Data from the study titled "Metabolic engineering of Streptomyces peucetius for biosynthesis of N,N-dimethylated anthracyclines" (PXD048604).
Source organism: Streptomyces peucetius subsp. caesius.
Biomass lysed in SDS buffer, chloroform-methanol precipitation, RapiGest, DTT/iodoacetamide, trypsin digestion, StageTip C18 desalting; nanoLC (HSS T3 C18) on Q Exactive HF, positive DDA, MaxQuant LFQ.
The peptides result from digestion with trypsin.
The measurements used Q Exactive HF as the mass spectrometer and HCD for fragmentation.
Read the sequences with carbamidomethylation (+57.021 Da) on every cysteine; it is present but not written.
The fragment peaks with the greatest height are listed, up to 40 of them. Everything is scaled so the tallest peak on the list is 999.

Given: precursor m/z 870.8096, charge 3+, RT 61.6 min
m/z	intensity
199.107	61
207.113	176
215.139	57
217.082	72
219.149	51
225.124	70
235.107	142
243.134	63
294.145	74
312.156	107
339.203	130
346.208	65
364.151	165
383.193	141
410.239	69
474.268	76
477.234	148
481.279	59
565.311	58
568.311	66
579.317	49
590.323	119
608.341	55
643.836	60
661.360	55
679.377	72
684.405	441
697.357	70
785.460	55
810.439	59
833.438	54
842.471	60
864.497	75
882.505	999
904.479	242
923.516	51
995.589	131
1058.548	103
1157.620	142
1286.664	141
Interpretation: AYELLKDAPGVELSEIPTPLQAAGK
Chance of being right: 0.99
Monoisotopic mass: 2609.3952 Da
Precursor mass error: +4.5 ppm
Intensity explained: 85%
Bond coverage: 15 of 24
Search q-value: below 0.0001
Protein match: Aspartate-semialdehyde dehydrogenase (asd, A0ABY6IJY3)
Neutral mass: 2609.407 Da
Order taken from the database: A1-Y2, K6-D7, P9-G10, L13-E15, P19-L20, A22-K25
Assigned peaks: int. PT (199.11), a2 (207.11), int. EL-CO (215.14), int. SE (217.08), int. EL-H2O (225.12), b2 (235.11), int. EL (243.13), int. PLQ (339.20), y4 (346.21), b3 (364.15), int. PGVE (383.19), int. PLQA (410.24), y5 (474.27), b4 (477.23), int. PLQAA (481.28), b11 2+ (579.32), b5 (590.32), int. PTPLQA (608.34), b12 2+ (643.84), y7 (684.41), y8 (785.46), b7 (833.44), y9-H2O (864.50), y9 (882.51), b8 (904.48), y10 (995.59), b10 (1058.55), b11 (1157.62), b12 (1286.66)